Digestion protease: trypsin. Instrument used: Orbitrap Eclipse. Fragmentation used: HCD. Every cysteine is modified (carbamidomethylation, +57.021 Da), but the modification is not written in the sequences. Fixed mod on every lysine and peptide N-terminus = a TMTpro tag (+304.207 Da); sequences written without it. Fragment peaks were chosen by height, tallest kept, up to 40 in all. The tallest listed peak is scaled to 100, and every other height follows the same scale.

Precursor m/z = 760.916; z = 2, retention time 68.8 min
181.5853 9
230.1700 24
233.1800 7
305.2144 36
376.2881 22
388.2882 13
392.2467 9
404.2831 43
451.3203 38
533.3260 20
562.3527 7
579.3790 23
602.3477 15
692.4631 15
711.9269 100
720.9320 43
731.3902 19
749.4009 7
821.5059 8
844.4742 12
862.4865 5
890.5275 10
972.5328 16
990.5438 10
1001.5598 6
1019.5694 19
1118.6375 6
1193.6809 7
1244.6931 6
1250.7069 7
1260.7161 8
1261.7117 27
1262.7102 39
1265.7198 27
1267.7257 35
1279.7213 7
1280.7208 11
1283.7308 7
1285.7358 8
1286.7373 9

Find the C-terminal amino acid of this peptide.
Lysine, symbol K.

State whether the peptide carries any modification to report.
Yes. Mods: phosphorylation on S3.

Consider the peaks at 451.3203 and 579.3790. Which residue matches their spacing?
It works out to 128.0587, which fits glutamine (Q) (residue mass 128.0586).

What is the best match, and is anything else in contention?
1) VES[Phospho]ELQK, probability 99%

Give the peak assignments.
* 305.2144 = tag ion
* 376.2881 = a1
* 404.2831 = b1
* 451.3203 = y1
* 533.3260 = b2
* 562.3527 = y2-NH3
* 579.3790 = y2
* 602.3477 = b3-H3PO4
* 692.4631 = y3
* 711.9269 = parent-H3PO4²⁺
* 731.3902 = b4-H3PO4
* 821.5059 = y4
* 844.4742 = b5-H3PO4
* 890.5275 = y5-H3PO4
* 972.5328 = b6-H3PO4
* 1019.5694 = y6-H3PO4

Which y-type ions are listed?
y1, y2, y3 and y4.

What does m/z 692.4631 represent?
At m/z 692.4631 the ion is y3, which denotes the last 3 residues (LQK), charge 1+.